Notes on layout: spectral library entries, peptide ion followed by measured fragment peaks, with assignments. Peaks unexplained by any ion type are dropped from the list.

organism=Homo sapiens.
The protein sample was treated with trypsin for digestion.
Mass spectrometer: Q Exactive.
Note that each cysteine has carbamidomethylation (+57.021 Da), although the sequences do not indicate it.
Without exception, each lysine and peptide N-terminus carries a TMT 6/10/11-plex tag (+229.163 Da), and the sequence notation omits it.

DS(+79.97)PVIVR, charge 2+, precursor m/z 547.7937
112.087	108	Imm-R-NH3
158.092	147	y1-NH3
175.119	918	y1
230.170	999	cleaved tag
257.161	150	y2-NH3
274.186	120	y2
310.211	117	int PVI
345.196	742	b1
370.245	90	y3-NH3
387.271	130	y3
414.218	695	b2-H3PO4
498.805	422	prec-H3PO4++
511.271	79	b3-H3PO4
512.195	98	b2
583.391	658	y5
610.338	345	b4-H3PO4
652.418	160	y6-H3PO4
680.322	123	a4
708.316	122	b4
723.421	135	b5-H3PO4
Reliability: 0.99

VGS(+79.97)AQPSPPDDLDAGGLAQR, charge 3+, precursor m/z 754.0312
112.086	28	Imm-R-NH3
158.092	48	y1-NH3
167.081	715	int PS-H2O
175.119	171	y1
185.092	31	int PS
200.102	33	int AQ
213.087	32	int PD
229.117	27	int DL
230.170	330	cleaved tag
286.150	35	y2-NH3
301.113	30	int DAGG
301.243	110	a1
303.177	39	y2
328.113	82	int PDD
329.238	127	b1
357.187	31	y3-NH3
374.214	41	y3
386.259	101	b2
425.166	38	int PPDD
455.281	68	b3-H3PO4
526.318	86	b4-H3PO4
601.340	145	y6
654.376	45	b5-H3PO4
662.828	46	y13++
672.382	999	y7
787.403	180	y8
838.460	76	b7-H3PO4
900.486	170	y9
1015.514	117	y10
1130.542	79	b9
1227.594	297	y12
Reliability: 0.90
Other candidates: VGSAQPS(+79.97)PPDDLDAGGLAQR | 0.05

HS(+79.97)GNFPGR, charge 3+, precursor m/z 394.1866
110.071	238	Imm-H
112.086	203	Imm-R-NH3
120.081	999	Imm-F
155.081	181	int PG
158.092	200	y1-NH3
165.100	84	y3++
175.118	658	y1
215.114	76	y2-NH3
218.628	164	b2-H3PO4++
230.169	665	cleaved tag
232.140	281	y2
247.139	250	b3-H3PO4++
304.160	242	b4-H3PO4++
312.166	256	y3-NH3
329.192	749	y3
339.234	80	a1
367.229	181	b1
476.261	151	y4
493.270	73	b3-H3PO4
607.315	216	b4-H3PO4
Reliability: 0.99

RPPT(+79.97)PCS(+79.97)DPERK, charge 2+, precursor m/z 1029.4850
230.170	401	cleaved tag
376.275	218	y1
383.203	81	int PER
386.271	490	b1
532.376	97	y2
663.413	596	b4-H3PO4
740.456	75	y4-H2O
741.443	149	y4-NH3
758.471	999	y4
942.517	57	y6-H3PO4
1199.602	128	y8-H3PO4
Reliability: 0.99

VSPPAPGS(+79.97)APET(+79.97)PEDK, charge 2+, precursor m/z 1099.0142
185.092	47	int SP
230.170	999	cleaved tag
266.149	53	int PPA
301.242	243	a1
329.238	305	b1
376.274	497	y1
388.275	95	a2
398.259	125	b2-H2O
416.269	489	b2
491.302	87	y2
653.415	145	a5
681.413	135	b5
717.395	556	y4
800.434	140	y5-H3PO4
1026.525	95	y7-H3PO4
Reliability: 0.98